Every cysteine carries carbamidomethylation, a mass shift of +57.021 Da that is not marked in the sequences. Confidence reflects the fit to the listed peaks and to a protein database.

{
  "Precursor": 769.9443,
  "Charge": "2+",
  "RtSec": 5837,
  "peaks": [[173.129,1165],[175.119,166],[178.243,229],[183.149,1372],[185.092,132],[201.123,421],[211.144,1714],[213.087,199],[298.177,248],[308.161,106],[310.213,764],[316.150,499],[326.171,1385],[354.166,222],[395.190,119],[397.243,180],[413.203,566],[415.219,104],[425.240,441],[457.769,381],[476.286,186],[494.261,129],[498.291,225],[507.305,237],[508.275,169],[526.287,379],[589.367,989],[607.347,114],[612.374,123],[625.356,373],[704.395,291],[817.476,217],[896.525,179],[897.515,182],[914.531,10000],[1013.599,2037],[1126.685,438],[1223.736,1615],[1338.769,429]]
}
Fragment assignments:
mz,ion
175.119,y1
476.286,y4
589.367,y5
704.395,y6
817.476,y7
914.531,y8
457.769,y8^2
1013.599,y9
507.305,y9^2
1126.685,y10
1223.736,y11
612.374,y11^2
1338.769,y12
201.123,b2
316.150,b3
413.203,b4
526.287,b5
625.356,b6
896.525,y8-18
395.190,b4-18
508.275,b5-18
607.347,b6-18
173.129,a2
498.291,a5
183.149,PI-28 internal
185.092,DP-28 internal
211.144,PI internal
213.087,DP internal
310.213,PIV internal
326.171,IDP internal
425.240,DPIV internal
Interpretation: SIDPIVPLDISITR
Certainty: 0.99
Calculated monoisotopic mass: 1537.8716 Da | Precursor mass error: +1.6 ppm | Explained intensity: 95% | Bonds covered: 10 of 13 | Observed mass: 1537.874 Da | Residues whose order the peaks leave open: S1-I2, S11-T13

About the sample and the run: Organism(s): Moorella thermoacetica ATCC 39073. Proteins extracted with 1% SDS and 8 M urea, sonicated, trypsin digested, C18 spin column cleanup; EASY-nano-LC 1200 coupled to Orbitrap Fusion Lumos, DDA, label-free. Conditions of this sample: strain: ATCC 39073. Enzyme used for proteolysis: trypsin. These are HCD spectra acquired on Orbitrap Fusion Lumos.